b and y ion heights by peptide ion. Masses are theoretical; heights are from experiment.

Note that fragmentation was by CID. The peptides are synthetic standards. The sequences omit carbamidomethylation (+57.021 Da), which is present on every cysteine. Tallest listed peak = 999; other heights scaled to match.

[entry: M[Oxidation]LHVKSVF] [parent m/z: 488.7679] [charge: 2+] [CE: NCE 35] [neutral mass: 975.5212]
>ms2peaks
166.086 : 412 y1+; 261.127 : 103 b2+; 265.155 : 82 y2+; 313.178 : 51 b5++; 352.187 : 51 y3+; 356.694 : 124 b6++;
358.708 : 618 y6++; 398.186 : 227 b3+; 406.228 : 999 b7++; 415.250 : 134 y7++; 480.282 : 433 y4+; 497.254 : 185 b4+;
579.350 : 258 y5+; 625.349 : 371 b5+; 712.381 : 103 b6+; 716.409 : 422 y6+; 811.449 : 484 b7+; 829.493 : 41 y7+
END

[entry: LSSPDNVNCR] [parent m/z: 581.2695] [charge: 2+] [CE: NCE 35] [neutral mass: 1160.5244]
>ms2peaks
201.123 : 20 b2+; 288.155 : 20 b3+; 331.656 : 10 y5++; 335.150 : 30 y2+; 385.208 : 10 b4+; 389.169 : 20 y6++;
437.695 : 679 y7++; 449.193 : 200 y3+; 481.211 : 999 y8++; 500.235 : 20 b5+; 524.727 : 100 y9++; 548.261 : 60 y4+;
662.304 : 150 y5+; 713.346 : 30 b7+; 777.331 : 30 y6+; 874.384 : 270 y7+; 961.416 : 90 y8+; 1048.448 : 20 y9+
END

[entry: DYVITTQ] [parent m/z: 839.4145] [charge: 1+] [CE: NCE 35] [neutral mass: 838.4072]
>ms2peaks
248.124 : 42 y2+; 279.098 : 187 b2+; 349.172 : 333 y3+; 378.166 : 541 b3+; 462.256 : 479 y4+; 491.250 : 624 b4+;
561.324 : 146 y5+; 592.298 : 999 b5+; 693.345 : 978 b6+
END

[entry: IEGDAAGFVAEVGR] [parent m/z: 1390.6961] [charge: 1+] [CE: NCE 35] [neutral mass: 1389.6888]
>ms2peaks
630.357 : 20 y6+; 777.425 : 10 y7+; 834.447 : 30 y8+; 905.484 : 40 y9+; 976.521 : 999 y10+; 1091.548 : 20 y11+;
1148.569 : 400 y12+
END

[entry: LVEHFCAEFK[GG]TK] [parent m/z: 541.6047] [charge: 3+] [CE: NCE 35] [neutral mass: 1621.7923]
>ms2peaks
213.160 : 150 b2+; 240.134 : 20 b4++; 248.160 : 110 y2+; 313.668 : 10 b5++; 319.187 : 110 y4++; 342.202 : 20 b3+;
383.708 : 70 y5++; 393.684 : 90 b6++; 419.227 : 70 y6++; 429.202 : 140 b7++; 479.261 : 140 b4+; 490.298 : 400 y3+;
493.724 : 480 b8++; 499.242 : 90 y7++; 567.258 : 90 b9++; 572.776 : 100 y8++; 626.330 : 50 b5+; 637.367 : 749 y4+;
641.306 : 130 y9++; 688.327 : 280 b10++; 705.827 : 999 y10++; 738.851 : 70 b11++; 755.361 : 400 y11++; 766.409 : 210 y5+;
786.360 : 90 b6+; 837.446 : 100 y6+; 857.397 : 130 b7+; 986.440 : 130 b8+; 997.477 : 20 y7+; 1133.508 : 40 b9+;
1144.546 : 20 y8+
END

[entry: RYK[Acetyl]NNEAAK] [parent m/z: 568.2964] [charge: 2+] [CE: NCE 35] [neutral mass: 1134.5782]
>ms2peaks
218.150 : 160 y2+; 289.187 : 260 y3+; 320.172 : 20 b2+; 359.685 : 60 b5++; 418.230 : 30 y4+; 424.206 : 599 b6++;
459.725 : 120 b7++; 490.277 : 150 b3+; 495.244 : 80 b8++; 532.273 : 80 y5+; 604.320 : 100 b4+; 646.315 : 50 y6+;
718.363 : 140 b5+; 816.421 : 30 y7+; 847.406 : 689 b6+; 918.443 : 679 b7+; 979.484 : 40 y8+; 989.480 : 999 b8+
END

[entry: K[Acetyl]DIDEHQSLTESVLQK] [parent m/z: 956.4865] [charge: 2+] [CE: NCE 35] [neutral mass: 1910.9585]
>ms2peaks
286.140 : 70 b2+; 388.255 : 250 y3+; 399.224 : 110 b3+; 487.324 : 110 y4+; 498.225 : 20 b8++; 502.785 : 10 y9++;
514.251 : 220 b4+; 554.767 : 10 b9++; 574.356 : 380 y5+; 605.291 : 60 b10++; 635.344 : 110 y11++; 643.293 : 120 b5+;
669.812 : 40 b11++; 699.865 : 150 y12++; 703.398 : 170 y6+; 713.328 : 110 b12++; 757.378 : 150 y13++; 762.862 : 100 b13++;
780.352 : 519 b6+; 804.446 : 599 y7+; 813.920 : 999 y14++; 819.404 : 220 b14++; 871.434 : 110 y15++; 883.434 : 140 b15++;
908.411 : 609 b7+; 917.530 : 270 y8+; 995.443 : 190 b8+; 1004.562 : 799 y9+; 1108.527 : 629 b9+; 1132.621 : 599 y10+;
1209.575 : 400 b10+; 1269.680 : 659 y11+; 1338.617 : 410 b11+; 1398.722 : 529 y12+; 1425.649 : 160 b12+; 1513.749 : 220 y13+;
1524.718 : 300 b13+; 1626.833 : 40 y14+; 1637.802 : 460 b14+; 1765.860 : 120 b15+
END

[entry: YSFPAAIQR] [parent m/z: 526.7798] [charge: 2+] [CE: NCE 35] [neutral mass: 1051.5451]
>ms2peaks
175.119 : 10 y1+; 251.103 : 80 b2+; 303.178 : 50 y2+; 328.198 : 150 y6++; 398.171 : 50 b3+; 401.732 : 729 y7++;
416.262 : 60 y3+; 487.299 : 60 y4+; 495.224 : 20 b4+; 558.336 : 70 y5+; 566.261 : 10 b5+; 637.298 : 20 b6+;
655.389 : 999 y6+; 750.382 : 20 b7+; 802.457 : 180 y7+; 878.441 : 10 b8+; 889.489 : 30 y8+
END

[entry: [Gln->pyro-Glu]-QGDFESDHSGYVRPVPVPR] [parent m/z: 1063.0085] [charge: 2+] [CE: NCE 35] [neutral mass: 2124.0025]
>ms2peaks
468.293 : 60 y4+; 570.338 : 10 y10++; 613.854 : 20 y11++; 647.231 : 10 b6+; 653.255 : 20 b12++; 664.414 : 220 y6+;
682.383 : 999 y12++; 731.305 : 30 b13++; 739.897 : 30 y13++; 783.413 : 240 y14++; 820.515 : 40 y7+; 847.934 : 20 y15++;
899.317 : 30 b8+; 919.584 : 10 y8+; 921.468 : 759 y16++; 927.426 : 40 b17++; 975.953 : 10 b18++; 978.982 : 20 y17++;
986.349 : 30 b9+; 1043.370 : 10 b10+; 1082.647 : 10 y9+; 1139.668 : 20 y10+; 1206.433 : 30 b11+; 1226.700 : 20 y11+;
1305.502 : 20 b12+; 1461.603 : 40 b13+; 1657.724 : 20 b15+; 1853.845 : 20 b17+
END

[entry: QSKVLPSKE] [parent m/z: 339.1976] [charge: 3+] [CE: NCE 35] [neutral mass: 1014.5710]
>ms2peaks
148.060 : 20 y1+; 216.098 : 10 b2+; 230.624 : 609 y4++; 276.155 : 10 y2+; 278.676 : 450 b5++; 287.166 : 60 y5++;
327.203 : 250 b6++; 363.187 : 50 y3+; 400.747 : 40 y7++; 434.766 : 70 b8++; 443.261 : 50 b4+; 444.263 : 70 y8++;
460.240 : 999 y4+; 556.345 : 90 b5+; 573.324 : 20 y5+
END

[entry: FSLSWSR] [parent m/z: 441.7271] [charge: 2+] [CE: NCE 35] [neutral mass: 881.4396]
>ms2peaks
175.119 : 20 y1+; 235.108 : 370 b2+; 262.151 : 90 y2+; 324.677 : 90 y5++; 348.192 : 30 b3+; 435.224 : 30 b4+;
448.230 : 220 y3+; 535.262 : 709 y4+; 621.303 : 20 b5+; 648.346 : 999 y5+; 735.378 : 180 y6+
END

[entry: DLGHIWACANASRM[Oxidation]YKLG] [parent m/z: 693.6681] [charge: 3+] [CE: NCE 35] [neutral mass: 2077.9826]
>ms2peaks
229.118 : 20 b2+; 317.218 : 30 y3+; 397.203 : 20 b7++; 423.199 : 270 b4+; 435.729 : 10 y7++; 471.247 : 30 y8++;
477.219 : 40 b8++; 480.282 : 20 y4+; 512.737 : 30 b9++; 528.269 : 30 y9++; 536.283 : 270 b5+; 563.787 : 40 y10++;
569.759 : 30 b10++; 605.277 : 110 b11++; 627.317 : 30 y5+; 643.803 : 110 y11++; 679.321 : 230 y12++; 722.362 : 90 b6+;
726.844 : 70 b13++; 772.361 : 999 y13++; 783.418 : 50 y6+; 793.399 : 100 b7+; 800.361 : 140 b14++; 828.903 : 789 y14++;
870.450 : 50 y7+; 881.893 : 320 b15++; 897.432 : 100 y15++; 925.943 : 300 y16++; 941.487 : 30 y8+; 945.941 : 400 b16++;
953.430 : 60 b8+; 982.485 : 10 y17++; 1024.467 : 40 b9+; 1055.530 : 20 y9+; 1126.567 : 20 y10+; 1138.510 : 20 b10+;
1209.547 : 10 b11+
END

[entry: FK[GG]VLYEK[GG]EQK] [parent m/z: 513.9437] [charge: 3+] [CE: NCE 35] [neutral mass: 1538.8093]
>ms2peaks
147.113 : 30 y1+; 245.145 : 10 b3++; 275.171 : 150 y2+; 301.687 : 40 b4++; 323.680 : 330 y4++; 383.218 : 150 b5++;
388.201 : 150 y5++; 390.214 : 230 b2+; 404.214 : 400 y3+; 447.740 : 310 b6++; 469.733 : 939 y6++; 489.282 : 739 b3+;
526.275 : 50 y7++; 568.809 : 509 b7++; 575.809 : 260 y8++; 602.366 : 949 b4+; 633.330 : 380 b8++; 646.352 : 999 y4+;
697.359 : 360 b9++; 765.429 : 609 b5+; 775.394 : 709 y5+; 894.472 : 250 b6+; 938.458 : 110 y6+
END